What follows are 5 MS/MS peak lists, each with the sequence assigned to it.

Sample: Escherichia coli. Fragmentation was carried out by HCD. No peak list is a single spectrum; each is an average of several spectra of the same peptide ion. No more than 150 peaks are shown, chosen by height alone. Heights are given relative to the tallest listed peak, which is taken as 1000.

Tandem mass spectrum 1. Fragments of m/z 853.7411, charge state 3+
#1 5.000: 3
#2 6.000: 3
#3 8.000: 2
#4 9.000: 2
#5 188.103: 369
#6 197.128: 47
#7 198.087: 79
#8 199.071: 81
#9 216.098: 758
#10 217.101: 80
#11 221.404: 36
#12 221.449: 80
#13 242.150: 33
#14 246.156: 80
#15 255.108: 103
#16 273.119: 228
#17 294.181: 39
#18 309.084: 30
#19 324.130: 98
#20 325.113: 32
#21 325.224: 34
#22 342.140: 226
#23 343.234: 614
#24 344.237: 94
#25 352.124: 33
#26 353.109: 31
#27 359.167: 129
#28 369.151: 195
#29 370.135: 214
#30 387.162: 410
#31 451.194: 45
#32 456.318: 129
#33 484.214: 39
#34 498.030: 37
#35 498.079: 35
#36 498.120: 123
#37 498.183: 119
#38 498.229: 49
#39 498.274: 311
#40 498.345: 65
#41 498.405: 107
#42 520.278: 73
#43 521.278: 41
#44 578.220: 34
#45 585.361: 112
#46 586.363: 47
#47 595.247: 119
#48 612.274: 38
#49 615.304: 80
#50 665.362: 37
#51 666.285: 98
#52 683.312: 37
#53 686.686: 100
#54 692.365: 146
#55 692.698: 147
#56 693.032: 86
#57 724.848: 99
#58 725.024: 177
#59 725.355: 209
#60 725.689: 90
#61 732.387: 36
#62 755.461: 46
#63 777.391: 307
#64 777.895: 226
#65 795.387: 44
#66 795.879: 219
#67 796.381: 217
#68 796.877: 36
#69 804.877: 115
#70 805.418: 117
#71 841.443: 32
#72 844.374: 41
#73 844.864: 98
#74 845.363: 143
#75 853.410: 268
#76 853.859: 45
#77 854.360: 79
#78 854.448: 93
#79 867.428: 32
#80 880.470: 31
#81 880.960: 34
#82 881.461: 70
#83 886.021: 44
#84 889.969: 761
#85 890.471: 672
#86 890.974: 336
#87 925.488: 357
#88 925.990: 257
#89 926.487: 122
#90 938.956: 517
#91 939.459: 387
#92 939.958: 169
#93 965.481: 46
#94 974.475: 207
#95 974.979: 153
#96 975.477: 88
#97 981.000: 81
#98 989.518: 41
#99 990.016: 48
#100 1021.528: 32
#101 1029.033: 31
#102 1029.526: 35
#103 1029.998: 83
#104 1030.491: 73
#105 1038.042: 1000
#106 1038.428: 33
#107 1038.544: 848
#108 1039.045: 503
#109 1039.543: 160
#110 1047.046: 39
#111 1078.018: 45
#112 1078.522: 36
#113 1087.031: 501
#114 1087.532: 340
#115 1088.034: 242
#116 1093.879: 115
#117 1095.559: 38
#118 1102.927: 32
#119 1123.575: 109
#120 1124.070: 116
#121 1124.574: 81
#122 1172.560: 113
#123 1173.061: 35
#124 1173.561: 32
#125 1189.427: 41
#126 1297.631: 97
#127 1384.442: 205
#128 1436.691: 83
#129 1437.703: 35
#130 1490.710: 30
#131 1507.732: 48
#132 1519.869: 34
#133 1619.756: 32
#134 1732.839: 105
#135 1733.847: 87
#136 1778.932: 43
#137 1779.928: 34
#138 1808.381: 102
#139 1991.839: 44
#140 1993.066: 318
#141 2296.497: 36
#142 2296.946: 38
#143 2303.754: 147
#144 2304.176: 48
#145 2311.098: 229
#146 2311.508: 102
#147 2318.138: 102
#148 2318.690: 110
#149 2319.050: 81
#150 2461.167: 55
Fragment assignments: {"343.23": "y3+", "456.32": "y4+", "585.36": "y5+", "938.96": "y17++", "974.48": "y18++", "1087.03": "y20++", "1172.56": "y22++", "216.10": "b2+", "273.12": "b3+", "387.16": "b4+", "484.21": "b5+", "612.27": "b6+", "683.31": "b7+", "325.22": "y3-H2O+", "1297.63": "y12-H3PO4+", "841.44": "y16-H3PO4++", "1778.93": "y17-H3PO4+", "889.97": "y17-H3PO4++", "925.49": "y18-H3PO4++", "989.52": "y19-H3PO4++", "1030.00": "y19-NH3++", "1038.04": "y20-H3PO4++", "1078.02": "y20-H2O++", "1123.58": "y22-H3PO4++", "198.09": "b2-H2O+", "199.07": "b2-NH3+", "255.11": "b3-H2O+", "369.15": "b4-H2O+", "370.14": "b4-NH3+", "595.25": "b6-NH3+", "666.29": "b7-NH3+", "188.10": "a2+", "359.17": "a4+", "197.13": "internal PV", "242.15": "internal IGA", "217.10": "b2+ isotope", "344.24": "y3+ isotope", "586.36": "y5+ isotope", "890.47": "y17-H3PO4++ isotope", "890.97": "y17-H3PO4++ 2nd isotope", "925.99": "y18-H3PO4++ isotope", "926.49": "y18-H3PO4++ 2nd isotope", "939.46": "y17++ isotope", "939.96": "y17++ 2nd isotope", "974.98": "y18++ isotope", "975.48": "y18++ 2nd isotope", "990.02": "y19-H3PO4++ isotope", "1030.49": "y19-NH3++ isotope", "1038.54": "y20-H3PO4++ isotope", "1039.05": "y20-H3PO4++ 2nd isotope", "1039.54": "y20-H3PO4++ 3rd isotope", "1078.52": "y20-H2O++ isotope", "1087.53": "y20++ isotope", "1088.03": "y20++ 2nd isotope", "1124.07": "y22-H3PO4++ isotope", "1124.57": "y22-H3PO4++ 2nd isotope", "1173.06": "y22++ isotope", "1173.56": "y22++ 2nd isotope", "1779.93": "y17-H3PO4+ isotope"}
Potential peptides:
- NTGNPQAPGTLIGAS[+79.9663]RDEDELPVK 0.85
- NTGNPQAPGT[+79.9663]LIGASRDEDELPVK 0.15
Modifications: phosphorylation on S15
Monoisotopic mass: 2558.2014 Da
Taxon: Escherichia coli
Residues the ladder does not order: N1-T2, P8-D19, P22-K24

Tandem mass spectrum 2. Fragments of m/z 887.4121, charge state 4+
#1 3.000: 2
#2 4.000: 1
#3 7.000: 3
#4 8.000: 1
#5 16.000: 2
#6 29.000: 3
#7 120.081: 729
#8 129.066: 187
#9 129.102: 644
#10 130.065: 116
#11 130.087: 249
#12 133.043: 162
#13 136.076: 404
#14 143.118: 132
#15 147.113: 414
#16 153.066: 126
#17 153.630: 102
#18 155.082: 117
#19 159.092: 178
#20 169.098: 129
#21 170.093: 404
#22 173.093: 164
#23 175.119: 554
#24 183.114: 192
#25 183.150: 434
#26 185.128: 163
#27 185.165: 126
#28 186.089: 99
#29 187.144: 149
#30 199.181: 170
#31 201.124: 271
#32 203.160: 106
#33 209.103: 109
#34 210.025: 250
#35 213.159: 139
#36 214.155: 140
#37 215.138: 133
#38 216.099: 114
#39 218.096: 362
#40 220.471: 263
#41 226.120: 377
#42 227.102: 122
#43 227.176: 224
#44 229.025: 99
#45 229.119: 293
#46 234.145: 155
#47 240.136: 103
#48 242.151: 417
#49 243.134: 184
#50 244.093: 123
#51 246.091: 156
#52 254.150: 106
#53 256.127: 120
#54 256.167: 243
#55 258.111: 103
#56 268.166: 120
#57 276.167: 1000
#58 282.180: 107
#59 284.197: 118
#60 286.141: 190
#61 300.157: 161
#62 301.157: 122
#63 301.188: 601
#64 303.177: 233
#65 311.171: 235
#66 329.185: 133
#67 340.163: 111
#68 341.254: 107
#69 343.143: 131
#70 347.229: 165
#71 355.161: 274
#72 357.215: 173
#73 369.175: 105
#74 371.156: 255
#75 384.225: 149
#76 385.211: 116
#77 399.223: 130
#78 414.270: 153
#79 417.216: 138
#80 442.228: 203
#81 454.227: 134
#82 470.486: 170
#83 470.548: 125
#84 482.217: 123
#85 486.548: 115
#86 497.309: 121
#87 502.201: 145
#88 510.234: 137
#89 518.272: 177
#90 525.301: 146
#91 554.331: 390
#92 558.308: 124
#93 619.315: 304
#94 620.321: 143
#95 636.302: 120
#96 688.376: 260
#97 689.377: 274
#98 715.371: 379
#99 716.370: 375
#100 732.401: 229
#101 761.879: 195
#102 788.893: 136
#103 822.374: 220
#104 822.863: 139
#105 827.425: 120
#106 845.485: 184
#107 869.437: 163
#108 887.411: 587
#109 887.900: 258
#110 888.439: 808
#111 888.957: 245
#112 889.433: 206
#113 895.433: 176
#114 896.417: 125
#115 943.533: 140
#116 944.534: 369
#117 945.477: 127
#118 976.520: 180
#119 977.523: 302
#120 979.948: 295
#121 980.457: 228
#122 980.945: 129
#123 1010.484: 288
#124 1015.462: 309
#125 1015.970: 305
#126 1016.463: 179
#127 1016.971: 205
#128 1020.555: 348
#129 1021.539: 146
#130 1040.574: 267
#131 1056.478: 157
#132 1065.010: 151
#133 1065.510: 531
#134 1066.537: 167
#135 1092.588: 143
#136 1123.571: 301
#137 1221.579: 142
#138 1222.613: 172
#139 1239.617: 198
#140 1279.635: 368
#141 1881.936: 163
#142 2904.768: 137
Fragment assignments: {"175.12": "y1+", "276.17": "y2+", "715.37": "y6+", "822.37": "y14++", "979.95": "y17++", "1015.46": "y18++", "1065.01": "y19++", "246.09": "b2+", "343.14": "b3+", "1056.48": "y19-NH3++", "218.10": "a2+", "887.41": "parent++++", "133.04": "immonium C(cam)", "822.86": "y14++ isotope", "980.46": "y17++ isotope", "980.95": "y17++ 2nd isotope", "1015.97": "y18++ isotope", "1016.46": "y18++ 2nd isotope", "1016.97": "y18++ 3rd isotope"}
Potential peptides:
- NMPIGSGLGSSAC[+57.0215]SVVAALMAMN[+0.9840]EHC[+57.0215]GKPLNDTR 0.85
- none of these 0.15
Modifications: carbamidomethylation on C13, deamidation on N23 and carbamidomethylation on C26
Monoisotopic mass: 3545.6194 Da
Taxon: Escherichia coli
Residues the ladder does not order: N1-M2, I4-V15, A18-M20, A21-K28, P29-D32

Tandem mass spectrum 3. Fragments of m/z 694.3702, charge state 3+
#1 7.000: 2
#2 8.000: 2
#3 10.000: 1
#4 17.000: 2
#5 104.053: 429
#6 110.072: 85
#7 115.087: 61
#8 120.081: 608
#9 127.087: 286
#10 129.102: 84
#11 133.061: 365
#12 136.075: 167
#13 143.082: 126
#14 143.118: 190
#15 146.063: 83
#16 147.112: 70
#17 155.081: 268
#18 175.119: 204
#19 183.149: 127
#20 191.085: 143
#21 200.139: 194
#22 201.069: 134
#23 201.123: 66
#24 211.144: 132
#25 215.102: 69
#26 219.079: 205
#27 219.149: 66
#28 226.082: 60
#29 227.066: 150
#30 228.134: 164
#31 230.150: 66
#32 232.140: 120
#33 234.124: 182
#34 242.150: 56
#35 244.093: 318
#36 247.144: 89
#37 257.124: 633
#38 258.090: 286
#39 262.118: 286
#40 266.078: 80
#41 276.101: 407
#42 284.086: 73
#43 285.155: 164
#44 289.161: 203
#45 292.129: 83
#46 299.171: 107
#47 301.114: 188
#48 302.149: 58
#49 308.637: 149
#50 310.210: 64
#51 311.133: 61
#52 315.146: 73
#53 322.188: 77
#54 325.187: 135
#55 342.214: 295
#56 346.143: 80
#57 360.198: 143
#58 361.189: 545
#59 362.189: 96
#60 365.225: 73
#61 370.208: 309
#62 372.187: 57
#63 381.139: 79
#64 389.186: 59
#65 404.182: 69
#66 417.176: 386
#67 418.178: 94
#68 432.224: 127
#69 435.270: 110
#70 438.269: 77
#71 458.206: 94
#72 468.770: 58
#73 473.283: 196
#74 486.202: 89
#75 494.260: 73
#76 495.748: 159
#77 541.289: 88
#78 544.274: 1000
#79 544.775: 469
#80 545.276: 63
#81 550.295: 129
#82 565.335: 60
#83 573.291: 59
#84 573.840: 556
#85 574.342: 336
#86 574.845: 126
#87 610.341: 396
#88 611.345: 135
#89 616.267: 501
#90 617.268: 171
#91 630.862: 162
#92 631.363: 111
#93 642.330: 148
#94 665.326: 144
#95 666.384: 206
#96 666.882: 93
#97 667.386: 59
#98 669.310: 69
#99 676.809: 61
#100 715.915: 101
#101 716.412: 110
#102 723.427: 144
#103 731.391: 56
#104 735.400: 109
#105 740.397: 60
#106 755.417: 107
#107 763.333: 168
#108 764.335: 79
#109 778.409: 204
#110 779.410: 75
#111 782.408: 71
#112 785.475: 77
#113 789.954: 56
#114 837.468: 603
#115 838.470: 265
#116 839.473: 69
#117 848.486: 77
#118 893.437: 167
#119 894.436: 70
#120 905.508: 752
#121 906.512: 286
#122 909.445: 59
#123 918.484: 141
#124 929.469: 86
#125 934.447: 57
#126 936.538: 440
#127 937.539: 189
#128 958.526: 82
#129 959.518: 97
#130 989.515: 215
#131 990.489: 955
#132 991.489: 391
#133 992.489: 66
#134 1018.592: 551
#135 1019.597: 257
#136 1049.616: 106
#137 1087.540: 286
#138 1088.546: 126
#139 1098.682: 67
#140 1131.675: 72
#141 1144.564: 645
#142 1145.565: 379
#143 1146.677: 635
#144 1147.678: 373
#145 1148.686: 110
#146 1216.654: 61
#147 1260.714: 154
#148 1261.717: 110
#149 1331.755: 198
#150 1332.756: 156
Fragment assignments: {"175.12": "y1+", "232.14": "y2+", "360.20": "y3+", "473.28": "y4+", "610.34": "y5+", "723.43": "y6+", "837.47": "y7+", "936.54": "y8+", "468.77": "y8++", "1049.62": "y9+", "1146.68": "y10+", "573.84": "y10++", "1260.71": "y11+", "630.86": "y11++", "1331.76": "y12+", "666.38": "y12++", "715.92": "y13++", "219.08": "b2+", "276.10": "b3+", "389.19": "b4+", "201.07": "b2-H2O+", "258.09": "b3-H2O+", "486.20": "b5-H2O+", "191.09": "a2+", "361.19": "a4+", "285.16": "internal VAN", "299.17": "internal LQG", "310.21": "internal PLV", "325.19": "internal NPL", "432.22": "internal FVAN", "104.05": "immonium M", "110.07": "immonium H", "120.08": "immonium F", "362.19": "a4+ isotope", "574.34": "y10++ isotope", "574.85": "y10++ 2nd isotope", "611.35": "y5+ isotope", "631.36": "y11++ isotope", "666.88": "y12++ isotope", "667.39": "y12++ 2nd isotope", "716.41": "y13++ isotope", "838.47": "y7+ isotope", "839.47": "y7+ 2nd isotope", "937.54": "y8+ isotope", "1147.68": "y10+ isotope", "1148.69": "y10+ 2nd isotope", "1261.72": "y11+ isotope", "1332.76": "y12+ isotope"}
Potential peptides:
- MSGIN[+0.9840]FVANPLVNIHLQGR 0.99
Modifications: deamidation on N5
Monoisotopic mass: 2080.0888 Da
Taxon: Escherichia coli
Residues the ladder does not order: M1-S2, N5-F6

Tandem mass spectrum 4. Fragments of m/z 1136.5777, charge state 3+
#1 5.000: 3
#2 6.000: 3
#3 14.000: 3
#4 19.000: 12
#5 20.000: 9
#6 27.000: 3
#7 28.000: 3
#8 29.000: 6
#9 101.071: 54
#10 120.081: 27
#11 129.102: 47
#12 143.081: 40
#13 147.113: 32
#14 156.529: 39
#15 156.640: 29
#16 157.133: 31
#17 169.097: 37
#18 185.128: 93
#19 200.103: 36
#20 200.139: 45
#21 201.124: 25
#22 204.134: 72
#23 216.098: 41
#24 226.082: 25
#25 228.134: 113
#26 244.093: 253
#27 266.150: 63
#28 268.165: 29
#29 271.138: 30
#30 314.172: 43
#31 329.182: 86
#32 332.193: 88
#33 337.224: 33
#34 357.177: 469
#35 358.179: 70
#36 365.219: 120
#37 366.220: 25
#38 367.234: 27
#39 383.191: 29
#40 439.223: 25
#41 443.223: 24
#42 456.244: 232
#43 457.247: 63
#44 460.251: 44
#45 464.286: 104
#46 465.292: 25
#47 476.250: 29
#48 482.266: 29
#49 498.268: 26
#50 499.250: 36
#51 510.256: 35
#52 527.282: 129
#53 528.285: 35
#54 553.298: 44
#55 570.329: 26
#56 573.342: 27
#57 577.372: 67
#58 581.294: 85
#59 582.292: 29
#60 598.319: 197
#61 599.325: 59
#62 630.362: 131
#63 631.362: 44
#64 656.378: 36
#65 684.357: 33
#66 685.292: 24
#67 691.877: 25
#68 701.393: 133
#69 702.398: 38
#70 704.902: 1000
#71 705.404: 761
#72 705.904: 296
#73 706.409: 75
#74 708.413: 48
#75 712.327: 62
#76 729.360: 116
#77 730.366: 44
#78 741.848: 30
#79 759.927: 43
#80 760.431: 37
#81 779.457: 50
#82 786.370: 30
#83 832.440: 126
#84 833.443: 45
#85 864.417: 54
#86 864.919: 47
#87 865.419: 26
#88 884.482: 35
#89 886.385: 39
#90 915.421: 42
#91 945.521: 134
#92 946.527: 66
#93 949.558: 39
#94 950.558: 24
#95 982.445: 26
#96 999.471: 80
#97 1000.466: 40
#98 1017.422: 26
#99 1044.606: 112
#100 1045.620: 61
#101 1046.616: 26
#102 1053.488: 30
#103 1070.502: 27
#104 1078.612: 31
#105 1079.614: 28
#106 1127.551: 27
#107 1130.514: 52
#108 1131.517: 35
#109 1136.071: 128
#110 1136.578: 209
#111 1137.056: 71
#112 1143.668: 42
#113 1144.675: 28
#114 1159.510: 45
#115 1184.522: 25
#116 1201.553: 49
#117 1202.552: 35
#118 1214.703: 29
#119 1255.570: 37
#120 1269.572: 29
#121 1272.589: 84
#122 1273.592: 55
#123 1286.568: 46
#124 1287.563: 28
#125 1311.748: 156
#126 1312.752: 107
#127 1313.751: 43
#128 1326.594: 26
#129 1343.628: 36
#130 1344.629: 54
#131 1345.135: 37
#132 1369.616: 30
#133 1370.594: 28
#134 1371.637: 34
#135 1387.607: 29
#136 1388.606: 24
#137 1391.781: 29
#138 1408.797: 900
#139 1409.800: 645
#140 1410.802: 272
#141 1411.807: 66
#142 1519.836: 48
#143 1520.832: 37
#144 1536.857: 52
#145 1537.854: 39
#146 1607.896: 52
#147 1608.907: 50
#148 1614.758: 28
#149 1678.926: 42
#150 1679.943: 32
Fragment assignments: {"147.11": "y1+", "204.13": "y2+", "332.19": "y4+", "460.25": "y5+", "573.34": "y6+", "630.36": "y7+", "701.39": "y8+", "832.44": "y9+", "945.52": "y10+", "1143.67": "y12+", "1214.70": "y13+", "1311.75": "y14+", "656.38": "y14++", "1408.80": "y15+", "704.90": "y15++", "1536.86": "y16+", "1607.90": "y17+", "1678.93": "y18+", "244.09": "b2+", "357.18": "b3+", "456.24": "b4+", "527.28": "b5+", "598.32": "b6+", "729.36": "b7+", "915.42": "b9+", "129.10": "y1-H2O+", "443.22": "y5-NH3+", "1391.78": "y15-NH3+", "1519.84": "y16-NH3+", "226.08": "b2-H2O+", "439.22": "b4-NH3+", "510.26": "b5-NH3+", "581.29": "b6-NH3+", "712.33": "b7-NH3+", "1370.59": "b13-H2O+", "216.10": "a2+", "329.18": "a3+", "570.33": "a6+", "1136.58": "parent+++", "143.08": "internal AA", "157.13": "internal LA-CO", "169.10": "internal PA", "185.13": "internal LA", "200.10": "internal AQ", "266.15": "internal PPA", "268.17": "internal PAV", "271.14": "internal AAQ", "365.22": "internal PPAV", "367.23": "internal PAVV", "464.29": "internal PPAVV", "577.37": "internal PPAVVL", "101.07": "immonium Q", "358.18": "b3+ isotope", "366.22": "internal PPAV isotope", "457.25": "b4+ isotope", "465.29": "internal PPAVV isotope", "528.29": "b5+ isotope", "582.29": "b6-NH3+ isotope", "599.33": "b6+ isotope", "631.36": "y7+ isotope", "702.40": "y8+ isotope", "705.40": "y15++ isotope", "705.90": "y15++ 2nd isotope", "706.41": "y15++ 3rd isotope", "730.37": "b7+ isotope", "833.44": "y9+ isotope", "946.53": "y10+ isotope", "1144.68": "y12+ isotope", "1312.75": "y14+ isotope", "1313.75": "y14+ 2nd isotope", "1409.80": "y15+ isotope", "1410.80": "y15+ 2nd isotope", "1411.81": "y15+ 3rd isotope", "1520.83": "y16-NH3+ isotope", "1537.85": "y16+ isotope", "1608.91": "y17+ isotope", "1679.94": "y18+ isotope"}
Potential peptides:
- NELVAAMGEEN[+0.9840]QTLN[+0.9840]LAAQPPAVVLMAGLQGAGK 0.99
Modifications: deamidation on N11 and deamidation on N15
Monoisotopic mass: 3406.7112 Da
Taxon: Escherichia coli
Residues the ladder does not order: N1-E2, G8-E9, E10-L16, G31-A32

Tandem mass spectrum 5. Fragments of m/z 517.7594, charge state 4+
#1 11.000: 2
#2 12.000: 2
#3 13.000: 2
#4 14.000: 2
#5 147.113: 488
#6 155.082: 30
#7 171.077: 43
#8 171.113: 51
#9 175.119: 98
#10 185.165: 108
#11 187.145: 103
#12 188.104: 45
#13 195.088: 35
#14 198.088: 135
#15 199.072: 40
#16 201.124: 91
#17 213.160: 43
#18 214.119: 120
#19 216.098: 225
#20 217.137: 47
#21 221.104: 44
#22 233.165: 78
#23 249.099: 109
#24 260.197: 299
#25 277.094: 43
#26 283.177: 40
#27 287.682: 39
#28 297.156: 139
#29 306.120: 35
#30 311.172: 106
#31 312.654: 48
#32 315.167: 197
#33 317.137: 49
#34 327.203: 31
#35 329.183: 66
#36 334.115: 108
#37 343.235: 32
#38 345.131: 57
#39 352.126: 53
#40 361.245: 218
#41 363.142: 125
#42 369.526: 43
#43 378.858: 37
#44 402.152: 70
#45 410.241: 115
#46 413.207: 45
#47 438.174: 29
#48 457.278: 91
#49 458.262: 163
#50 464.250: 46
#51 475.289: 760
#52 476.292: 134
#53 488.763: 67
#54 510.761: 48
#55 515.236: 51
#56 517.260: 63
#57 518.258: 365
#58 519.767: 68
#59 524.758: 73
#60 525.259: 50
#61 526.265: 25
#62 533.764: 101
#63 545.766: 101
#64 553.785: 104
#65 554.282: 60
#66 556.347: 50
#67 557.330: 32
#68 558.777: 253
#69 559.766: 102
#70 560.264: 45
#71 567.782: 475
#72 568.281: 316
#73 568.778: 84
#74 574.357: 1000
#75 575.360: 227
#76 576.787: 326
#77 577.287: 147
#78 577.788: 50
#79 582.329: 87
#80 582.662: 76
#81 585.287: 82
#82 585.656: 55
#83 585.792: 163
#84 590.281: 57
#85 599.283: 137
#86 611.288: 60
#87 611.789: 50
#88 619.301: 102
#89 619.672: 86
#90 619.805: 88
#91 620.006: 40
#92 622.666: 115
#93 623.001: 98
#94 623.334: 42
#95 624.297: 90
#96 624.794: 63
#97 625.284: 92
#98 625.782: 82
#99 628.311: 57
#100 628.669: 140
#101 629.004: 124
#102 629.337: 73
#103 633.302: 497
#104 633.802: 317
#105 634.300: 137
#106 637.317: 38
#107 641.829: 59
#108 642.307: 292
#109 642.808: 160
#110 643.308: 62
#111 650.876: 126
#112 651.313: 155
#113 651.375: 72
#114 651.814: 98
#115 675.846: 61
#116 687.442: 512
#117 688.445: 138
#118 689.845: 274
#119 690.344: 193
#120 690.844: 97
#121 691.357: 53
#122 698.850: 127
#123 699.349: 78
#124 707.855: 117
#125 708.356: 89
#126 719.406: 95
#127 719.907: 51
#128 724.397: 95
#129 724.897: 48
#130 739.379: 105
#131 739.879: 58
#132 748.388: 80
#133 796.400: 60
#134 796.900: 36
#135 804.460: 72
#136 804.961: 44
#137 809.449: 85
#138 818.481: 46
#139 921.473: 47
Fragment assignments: {"147.11": "y1+", "260.20": "y2+", "361.25": "y3+", "475.29": "y4+", "574.36": "y5+", "287.68": "y5++", "687.44": "y6+", "818.48": "y7+", "650.88": "y12++", "719.41": "y13++", "804.46": "y15++", "343.24": "y3-H2O+", "457.28": "y4-H2O+", "458.26": "y4-NH3+", "556.35": "y5-H2O+", "557.33": "y5-NH3+", "216.10": "a2+", "297.16": "internal VNT-H2O", "311.17": "internal NTI-H2O", "315.17": "internal VNT", "327.20": "internal LVN", "329.18": "internal NTI", "476.29": "y4+ isotope", "575.36": "y5+ isotope", "651.38": "y12++ isotope", "688.45": "y6+ isotope", "719.91": "y13++ isotope", "804.96": "y15++ isotope"}
Potential peptides:
- NEH[+79.9663]GLHARPGTMLVNTIK 0.99
Modifications: phosphorylation on H3
Monoisotopic mass: 2067.0085 Da
Taxon: Escherichia coli
Residues the ladder does not order: N1-H3, G4-L5, A7-T11